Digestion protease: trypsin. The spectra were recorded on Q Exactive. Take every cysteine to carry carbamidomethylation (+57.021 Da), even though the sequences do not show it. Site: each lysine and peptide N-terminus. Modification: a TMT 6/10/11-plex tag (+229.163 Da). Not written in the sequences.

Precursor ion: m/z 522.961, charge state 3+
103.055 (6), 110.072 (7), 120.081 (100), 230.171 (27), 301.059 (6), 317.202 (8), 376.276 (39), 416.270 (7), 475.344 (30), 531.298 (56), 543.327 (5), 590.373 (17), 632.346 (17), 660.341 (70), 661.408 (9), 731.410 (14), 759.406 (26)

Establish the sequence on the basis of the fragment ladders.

The precursor, m/z 522.961 with charge state 3+, has neutral mass 1565.861 Da.

y ladder (C-terminus first), start = water + proton (19.018):
y1 376.276: +357.258 = K(+229.16)
y2 475.344: +99.068 = V
y3 590.373: +115.029 = D
y4 661.408: +71.035 = A
Delta mass, final y ion to intact peptide (MH+): 905.46 = a gap that this step does not resolve

Series: b; read from: N-terminus; start: a proton (1.007):
b1 317.202: +316.195 = S with the terminal +229.16
b2 416.270: +99.068 = V
b3 531.298: +115.028 = D
b4 660.341: +129.043 = E
b5 759.406: +99.065 = V

Given the precursor mass, the b ion at 759.406 and the y ion at 661.408 break bonds that are 147.06 apart: F

SVDEVFADVK matches; calculated mass 1565.871 Da.

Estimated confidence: 0.99
Peak labels: {"120.081": "F immonium", "660.341": "b4", "531.298": "b3", "376.276": "y1", "475.344": "y2", "230.171": "tag ion", "759.406": "b5", "590.373": "y3", "632.346": "a4", "731.410": "a5", "661.408": "y4", "317.202": "b1", "416.270": "b2"}